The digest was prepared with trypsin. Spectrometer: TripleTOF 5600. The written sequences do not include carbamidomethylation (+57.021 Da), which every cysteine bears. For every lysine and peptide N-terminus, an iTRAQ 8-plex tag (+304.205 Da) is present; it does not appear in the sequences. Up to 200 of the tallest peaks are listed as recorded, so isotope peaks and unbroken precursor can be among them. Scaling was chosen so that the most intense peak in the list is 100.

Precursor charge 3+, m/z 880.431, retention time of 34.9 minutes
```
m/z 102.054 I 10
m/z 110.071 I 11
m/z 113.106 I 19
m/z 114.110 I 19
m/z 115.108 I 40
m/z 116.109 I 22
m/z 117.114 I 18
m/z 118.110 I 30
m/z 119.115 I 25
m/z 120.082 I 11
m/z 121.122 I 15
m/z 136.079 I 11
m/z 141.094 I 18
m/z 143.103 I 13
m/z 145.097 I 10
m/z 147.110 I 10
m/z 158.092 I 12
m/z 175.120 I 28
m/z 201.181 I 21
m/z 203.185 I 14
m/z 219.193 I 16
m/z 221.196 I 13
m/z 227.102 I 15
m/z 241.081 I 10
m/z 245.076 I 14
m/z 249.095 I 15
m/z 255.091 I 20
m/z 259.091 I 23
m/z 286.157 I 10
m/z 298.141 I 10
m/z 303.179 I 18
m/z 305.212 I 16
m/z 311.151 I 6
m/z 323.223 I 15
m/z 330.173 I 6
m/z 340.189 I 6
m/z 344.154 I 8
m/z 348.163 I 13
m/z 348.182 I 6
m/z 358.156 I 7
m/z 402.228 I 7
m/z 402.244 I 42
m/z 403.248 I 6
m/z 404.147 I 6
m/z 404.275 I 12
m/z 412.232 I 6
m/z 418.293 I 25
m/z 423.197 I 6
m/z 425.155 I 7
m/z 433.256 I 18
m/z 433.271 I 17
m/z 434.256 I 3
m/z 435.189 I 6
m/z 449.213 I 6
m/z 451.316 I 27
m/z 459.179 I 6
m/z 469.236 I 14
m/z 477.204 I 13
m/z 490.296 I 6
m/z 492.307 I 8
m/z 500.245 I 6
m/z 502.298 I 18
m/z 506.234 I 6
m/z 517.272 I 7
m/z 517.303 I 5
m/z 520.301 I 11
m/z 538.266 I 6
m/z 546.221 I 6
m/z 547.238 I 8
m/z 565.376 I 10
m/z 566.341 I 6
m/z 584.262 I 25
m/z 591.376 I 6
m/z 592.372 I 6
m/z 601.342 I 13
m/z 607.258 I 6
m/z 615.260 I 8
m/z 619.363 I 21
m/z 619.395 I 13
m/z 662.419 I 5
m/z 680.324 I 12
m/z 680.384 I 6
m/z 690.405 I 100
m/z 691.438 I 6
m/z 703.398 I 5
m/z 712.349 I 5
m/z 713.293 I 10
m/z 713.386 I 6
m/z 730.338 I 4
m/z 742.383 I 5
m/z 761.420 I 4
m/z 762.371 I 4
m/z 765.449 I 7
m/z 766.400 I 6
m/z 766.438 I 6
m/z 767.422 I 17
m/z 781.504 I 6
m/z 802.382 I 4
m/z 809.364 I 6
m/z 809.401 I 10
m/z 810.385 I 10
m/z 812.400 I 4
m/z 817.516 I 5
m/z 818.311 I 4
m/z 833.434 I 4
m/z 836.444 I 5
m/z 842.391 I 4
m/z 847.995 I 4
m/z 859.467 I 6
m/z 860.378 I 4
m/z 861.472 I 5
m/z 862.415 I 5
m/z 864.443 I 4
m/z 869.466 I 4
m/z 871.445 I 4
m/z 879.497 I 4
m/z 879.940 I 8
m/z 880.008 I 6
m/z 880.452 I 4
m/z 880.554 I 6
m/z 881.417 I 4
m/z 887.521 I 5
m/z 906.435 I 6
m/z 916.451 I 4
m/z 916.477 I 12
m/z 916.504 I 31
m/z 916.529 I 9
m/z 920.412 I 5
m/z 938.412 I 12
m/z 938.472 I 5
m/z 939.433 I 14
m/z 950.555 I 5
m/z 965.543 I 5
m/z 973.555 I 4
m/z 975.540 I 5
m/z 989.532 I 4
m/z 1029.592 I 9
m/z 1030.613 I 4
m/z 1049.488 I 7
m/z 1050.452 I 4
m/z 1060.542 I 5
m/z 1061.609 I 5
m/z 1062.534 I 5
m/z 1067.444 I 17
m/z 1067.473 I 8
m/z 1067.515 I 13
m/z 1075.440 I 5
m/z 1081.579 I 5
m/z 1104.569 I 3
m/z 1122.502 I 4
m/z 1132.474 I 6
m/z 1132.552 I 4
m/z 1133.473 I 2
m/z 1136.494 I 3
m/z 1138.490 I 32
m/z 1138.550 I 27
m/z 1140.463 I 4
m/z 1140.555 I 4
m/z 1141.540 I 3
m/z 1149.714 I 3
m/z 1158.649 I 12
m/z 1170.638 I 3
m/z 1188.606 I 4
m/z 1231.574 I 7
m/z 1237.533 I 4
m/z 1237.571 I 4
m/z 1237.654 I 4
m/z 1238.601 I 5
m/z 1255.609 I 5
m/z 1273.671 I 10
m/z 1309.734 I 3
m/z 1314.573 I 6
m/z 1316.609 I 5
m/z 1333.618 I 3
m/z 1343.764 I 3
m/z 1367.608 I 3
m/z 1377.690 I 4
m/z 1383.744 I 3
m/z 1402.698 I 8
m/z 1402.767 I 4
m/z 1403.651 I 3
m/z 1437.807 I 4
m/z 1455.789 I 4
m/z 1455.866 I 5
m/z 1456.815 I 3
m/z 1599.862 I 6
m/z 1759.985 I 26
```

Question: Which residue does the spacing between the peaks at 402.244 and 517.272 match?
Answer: They sit 115.028 apart, and that matches aspartate (D) (residue mass 115.027).

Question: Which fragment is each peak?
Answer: 102.05 -> imm(E), 113.11 -> reporter, 114.11 -> reporter, 115.11 -> reporter, 116.11 -> reporter, 117.11 -> reporter, 118.11 -> reporter, 119.12 -> reporter, 121.12 -> reporter, 158.09 -> y_1-NH3, 175.12 -> y_1, 298.14 -> int. APE, 303.18 -> y_3, 305.21 -> tag ion, 340.19 -> int. PEL, 402.24 -> y_4, 403.25 -> y_4 M+1, 433.27 -> b_1, 435.19 -> int. YDVG, 492.31 -> a_2, 500.25 -> y_5-NH3, 502.30 -> b_2-H2O, 517.27 -> y_5, 520.30 -> b_2, 591.38 -> a_3, 619.36 -> b_3, 680.32 -> y_6, 690.41 -> b_4, 713.29 -> int. PELEDE, 809.36 -> y_7, 916.50 -> b_6, 920.41 -> y_8-H2O, 938.41 -> y_8, 1029.59 -> b_7, 1050.45 -> y_9-NH3, 1067.47 -> y_9, 1138.49 -> y_10, 1158.65 -> b_8, 1237.57 -> y_11, 1273.67 -> b_9, 1402.70 -> b_10

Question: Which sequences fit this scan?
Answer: QSVAPELEDEVAEEEYDVGAR, probable

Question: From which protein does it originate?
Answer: TFIIS N-terminal domain-containing protein (Ahy_Scaffold1g107380, A0A444WVI7), residues 82 to 102.

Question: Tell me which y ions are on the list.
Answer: y1, y3, y4, y5, y6, y7, y8, y9, y10 and y11.